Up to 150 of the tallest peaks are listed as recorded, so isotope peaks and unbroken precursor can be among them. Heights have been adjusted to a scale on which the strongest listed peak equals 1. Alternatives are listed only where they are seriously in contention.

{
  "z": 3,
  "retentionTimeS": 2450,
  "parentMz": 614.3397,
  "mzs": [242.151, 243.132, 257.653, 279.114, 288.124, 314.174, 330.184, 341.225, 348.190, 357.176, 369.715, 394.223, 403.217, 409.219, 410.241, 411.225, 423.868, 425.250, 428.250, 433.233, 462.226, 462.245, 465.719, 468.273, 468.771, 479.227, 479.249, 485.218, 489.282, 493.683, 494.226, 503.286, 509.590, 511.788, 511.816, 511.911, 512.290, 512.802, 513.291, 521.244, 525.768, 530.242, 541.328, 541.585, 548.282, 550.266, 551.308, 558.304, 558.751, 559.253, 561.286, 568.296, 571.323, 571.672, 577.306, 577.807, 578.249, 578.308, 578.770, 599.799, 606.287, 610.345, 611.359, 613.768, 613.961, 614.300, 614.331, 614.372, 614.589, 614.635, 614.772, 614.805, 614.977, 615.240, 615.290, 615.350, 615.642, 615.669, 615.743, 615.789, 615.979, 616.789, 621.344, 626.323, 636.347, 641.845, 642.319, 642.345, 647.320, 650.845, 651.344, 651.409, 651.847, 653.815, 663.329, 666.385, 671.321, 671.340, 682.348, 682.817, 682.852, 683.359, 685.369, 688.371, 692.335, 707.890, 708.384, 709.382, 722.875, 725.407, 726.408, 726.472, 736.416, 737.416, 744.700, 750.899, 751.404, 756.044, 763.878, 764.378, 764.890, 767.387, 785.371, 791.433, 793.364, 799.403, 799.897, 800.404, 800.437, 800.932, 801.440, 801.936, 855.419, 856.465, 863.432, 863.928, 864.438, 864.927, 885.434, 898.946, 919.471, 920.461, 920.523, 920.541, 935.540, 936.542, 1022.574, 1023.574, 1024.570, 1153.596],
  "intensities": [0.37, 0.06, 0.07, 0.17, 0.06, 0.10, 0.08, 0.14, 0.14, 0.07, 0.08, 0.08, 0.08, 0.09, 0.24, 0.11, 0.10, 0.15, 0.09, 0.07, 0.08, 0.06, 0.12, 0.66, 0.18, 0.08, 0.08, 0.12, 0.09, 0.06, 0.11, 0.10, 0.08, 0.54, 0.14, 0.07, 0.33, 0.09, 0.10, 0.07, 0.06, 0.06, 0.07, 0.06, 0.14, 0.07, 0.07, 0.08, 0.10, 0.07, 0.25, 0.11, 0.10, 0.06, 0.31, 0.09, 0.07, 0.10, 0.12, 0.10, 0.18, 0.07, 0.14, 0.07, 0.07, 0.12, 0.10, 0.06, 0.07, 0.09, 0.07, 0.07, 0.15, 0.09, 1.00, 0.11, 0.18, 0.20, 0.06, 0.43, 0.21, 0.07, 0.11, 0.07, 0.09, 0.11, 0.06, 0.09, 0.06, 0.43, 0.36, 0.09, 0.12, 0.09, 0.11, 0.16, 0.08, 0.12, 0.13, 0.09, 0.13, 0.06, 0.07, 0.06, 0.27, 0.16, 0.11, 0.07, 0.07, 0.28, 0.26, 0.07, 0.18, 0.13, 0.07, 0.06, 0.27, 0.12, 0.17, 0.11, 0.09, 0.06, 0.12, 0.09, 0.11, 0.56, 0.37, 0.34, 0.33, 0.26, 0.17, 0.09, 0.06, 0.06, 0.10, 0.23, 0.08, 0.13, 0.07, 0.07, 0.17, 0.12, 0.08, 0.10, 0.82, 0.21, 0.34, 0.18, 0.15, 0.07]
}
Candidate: LQVSIFMSPINVHVTR (99%)
Mods: none | Theoretical neutral mass: 1840.0029 Da | Mass error: -3.1 ppm | Share of listed intensity explained: 37% | Neutral mass: 1839.997 Da
What each peak is: 242.151: b2, 341.225: b3, 348.190: internal SIF, 410.241: b4-H2O, 411.225: b4-NH3, 428.250: b4, 468.273: y8++, 468.771: y8++ M+1, 503.286: y9-NH3++, 511.788: y9++, 512.290: y9++ M+1, 541.328: b5, 568.296: y10-H2O++, 577.306: y10++, 577.807: y10++ M+1, 578.308: y10++ M+2, 611.359: y5, 641.845: y11-H2O++, 642.319: y11-NH3++, 642.345: y11-H2O++ M+1, 650.845: y11++, 651.344: y11++ M+1, 651.847: y11++ M+2, 725.407: y6, 726.408: y6 M+1, 750.899: y13++, 791.433: y14-H2O++, 800.437: y14++, 800.932: y14++ M+1, 801.440: y14++ M+2, 801.936: y14++ M+3, 935.540: y8, 936.542: y8 M+1, 1022.574: y9, 1023.574: y9 M+1, 1024.570: y9 M+2, 1153.596: y10

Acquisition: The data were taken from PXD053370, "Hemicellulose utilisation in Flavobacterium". This sample is of Flavobacterium sp. F52 origin. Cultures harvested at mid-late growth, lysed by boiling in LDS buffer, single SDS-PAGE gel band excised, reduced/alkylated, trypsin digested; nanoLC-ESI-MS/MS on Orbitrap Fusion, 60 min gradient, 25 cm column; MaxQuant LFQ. Proteolysis was carried out with trypsin. MS instrument: Orbitrap Fusion.